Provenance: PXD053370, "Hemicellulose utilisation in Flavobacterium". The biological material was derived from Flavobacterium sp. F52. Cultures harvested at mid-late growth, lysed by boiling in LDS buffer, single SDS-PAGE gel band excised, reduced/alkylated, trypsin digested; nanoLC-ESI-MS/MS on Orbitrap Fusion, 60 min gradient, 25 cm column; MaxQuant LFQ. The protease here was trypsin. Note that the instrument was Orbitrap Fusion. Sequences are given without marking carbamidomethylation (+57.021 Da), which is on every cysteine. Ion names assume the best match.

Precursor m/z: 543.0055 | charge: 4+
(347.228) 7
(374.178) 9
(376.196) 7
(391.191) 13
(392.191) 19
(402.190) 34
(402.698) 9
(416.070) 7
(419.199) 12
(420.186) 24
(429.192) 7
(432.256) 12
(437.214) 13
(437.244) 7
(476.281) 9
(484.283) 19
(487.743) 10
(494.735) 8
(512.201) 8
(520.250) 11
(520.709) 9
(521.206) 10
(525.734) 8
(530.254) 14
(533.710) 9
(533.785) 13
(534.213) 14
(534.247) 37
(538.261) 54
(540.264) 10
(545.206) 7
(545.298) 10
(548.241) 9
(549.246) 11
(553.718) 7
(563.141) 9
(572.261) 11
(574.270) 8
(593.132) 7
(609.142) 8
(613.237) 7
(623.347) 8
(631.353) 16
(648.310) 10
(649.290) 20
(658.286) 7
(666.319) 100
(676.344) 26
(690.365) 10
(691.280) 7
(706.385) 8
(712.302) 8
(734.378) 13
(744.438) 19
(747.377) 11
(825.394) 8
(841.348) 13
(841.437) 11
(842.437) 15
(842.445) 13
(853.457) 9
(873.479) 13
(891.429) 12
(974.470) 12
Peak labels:
| m/z | ion |
|---|---|
| 347.228 | y3+ |
| 484.283 | y4+ |
| 631.353 | y5+ |
| 744.438 | y6+ |
| 873.479 | y7+ |
| 437.244 | y7++ |
Best candidate: ATSFTHAM[Oxidation]QM[Oxidation]GTEIFHSLK
Posterior probability: 0.90
PTMs: oxidation on M8 and oxidation on M10 | Elemental formula: C94H145N25O30S2 | Calculated monoisotopic mass: 2168.0031 Da | Precursor mass error: -4.7 ppm | Backbone bonds with an ion: 5 of 18